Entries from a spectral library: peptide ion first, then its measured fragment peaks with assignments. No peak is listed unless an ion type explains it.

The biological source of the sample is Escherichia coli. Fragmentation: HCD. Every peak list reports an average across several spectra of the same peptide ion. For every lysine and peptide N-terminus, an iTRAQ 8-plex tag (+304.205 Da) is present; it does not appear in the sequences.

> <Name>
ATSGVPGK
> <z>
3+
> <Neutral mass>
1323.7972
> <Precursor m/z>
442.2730
508.341  1.000 (y2), 621.353  0.876 (b4),
303.201  0.862 (y3 2+), 376.250  0.626 (b1),
605.396  0.595 (y3), 451.319  0.411 (y1),
603.343  0.346 (b4-H2O), 305.212  0.307 (whole tag),
692.429  0.184 (a5), 720.423  0.169 (b5),
564.333  0.163 (b3), 546.321  0.125 (b3-H2O),
477.299  0.125 (b2), 459.287  0.099 (b2-H2O),
593.359  0.095 (a4), 604.337  0.090 (b4-H2O M+1),
348.255  0.062 (a1)
Est. probability: 99%